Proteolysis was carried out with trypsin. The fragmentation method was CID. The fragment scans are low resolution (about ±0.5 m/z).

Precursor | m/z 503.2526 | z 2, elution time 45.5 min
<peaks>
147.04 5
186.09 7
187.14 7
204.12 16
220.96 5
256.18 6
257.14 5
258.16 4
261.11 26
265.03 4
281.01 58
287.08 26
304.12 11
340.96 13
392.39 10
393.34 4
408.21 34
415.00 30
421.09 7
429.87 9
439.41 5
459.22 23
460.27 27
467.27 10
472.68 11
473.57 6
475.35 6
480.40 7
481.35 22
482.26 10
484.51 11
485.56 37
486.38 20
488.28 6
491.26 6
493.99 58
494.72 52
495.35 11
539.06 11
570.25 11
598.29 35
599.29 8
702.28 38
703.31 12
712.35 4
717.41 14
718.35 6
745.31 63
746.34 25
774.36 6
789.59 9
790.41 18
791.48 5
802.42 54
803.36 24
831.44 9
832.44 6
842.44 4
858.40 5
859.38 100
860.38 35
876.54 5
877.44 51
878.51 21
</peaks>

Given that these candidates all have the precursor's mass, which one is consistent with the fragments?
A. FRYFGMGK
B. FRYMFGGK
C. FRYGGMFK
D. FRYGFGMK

B = FRYMFGGK. Matching b and y ions: 11 for A, 14 for B, 10 for C and 9 for D.

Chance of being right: 0.99
Peak assignments: 147.04 is y1, 186.09 is y2-H2O, 187.14 is y2-NH3, 204.12 is y2, 261.11 is y3, 287.08 is b2-NH3, 304.12 is b2, 408.21 is y4, 429.87 is y7(2+), 467.27 is b3, 493.99 is precursor-H2O(2+), 570.25 is a4, 598.29 is b4, 599.29 is b4 13C, 702.28 is y6, 703.31 is y6 13C, 745.31 is b5, 746.34 is b5 13C, 774.36 is a6, 802.42 is b6, 803.36 is b6 13C, 842.44 is b7-NH3, 858.40 is y7, 859.38 is b7, 860.38 is b7 13C